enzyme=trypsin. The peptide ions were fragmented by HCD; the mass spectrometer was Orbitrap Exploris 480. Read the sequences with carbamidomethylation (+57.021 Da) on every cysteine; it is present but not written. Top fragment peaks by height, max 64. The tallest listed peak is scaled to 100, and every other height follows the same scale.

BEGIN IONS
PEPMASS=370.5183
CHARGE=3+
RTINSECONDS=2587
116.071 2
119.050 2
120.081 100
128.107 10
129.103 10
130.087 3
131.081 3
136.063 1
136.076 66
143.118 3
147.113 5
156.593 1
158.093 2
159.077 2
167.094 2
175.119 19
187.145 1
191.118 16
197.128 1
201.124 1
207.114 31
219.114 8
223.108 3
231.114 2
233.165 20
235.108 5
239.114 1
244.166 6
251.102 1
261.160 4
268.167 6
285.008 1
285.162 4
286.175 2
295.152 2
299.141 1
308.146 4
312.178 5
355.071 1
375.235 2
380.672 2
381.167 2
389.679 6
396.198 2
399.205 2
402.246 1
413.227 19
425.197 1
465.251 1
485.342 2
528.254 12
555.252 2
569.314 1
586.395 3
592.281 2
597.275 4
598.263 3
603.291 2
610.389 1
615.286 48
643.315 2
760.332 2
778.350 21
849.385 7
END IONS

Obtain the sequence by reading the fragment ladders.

The neutral mass calculated from the precursor m/z 370.5183 and charge 3+ is 1108.533 Da.

Beginning at water plus a proton (19.018), read the y ions from the C-terminus:
y1 175.119: +156.101 = R
y2 312.178: +137.059 = H
y3 413.227: +101.049 = T
y4 528.254: +115.027 = D
y5 615.286: +87.032 = S
y6 778.350: +163.064 = Y
y7 849.385: +71.035 = A
Final y -> MH+: 260.16 = possibly F + L/I

These steps get as far as [gap 260.16]AYSDTHR, leaving the gaps open.

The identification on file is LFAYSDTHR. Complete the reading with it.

260.16: LF, 260.152 by calculation
Its calculated mass is 1108.530 Da, and the precursor gives 1108.533.

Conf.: firm
What each peak is: F immonium (120.081); Y immonium (136.076); y5 (615.286); AY-CO internal (207.114); y6 (778.350); a2 (233.165); y1 (175.119); y3 (413.227); FA-CO internal (191.118); y4 (528.254); FA internal (219.114); y7 (849.385); y6 2+ (389.679); y2 (312.178); AY internal (235.108); y5-H2O (597.275); y5 2+ (308.146); b2 (261.160); YS-CO internal (223.108); y5-NH3 (598.263); y6-H2O (760.332); y6-NH3 2+ (381.167); y1-NH3 (158.093); y6-H2O 2+ (380.672); y2-NH3 (295.152); y3-NH3 (396.198); YS internal (251.102); y5-H2O 2+ (299.141); y7 2+ (425.197); y2 2+ (156.593); TH internal (239.114)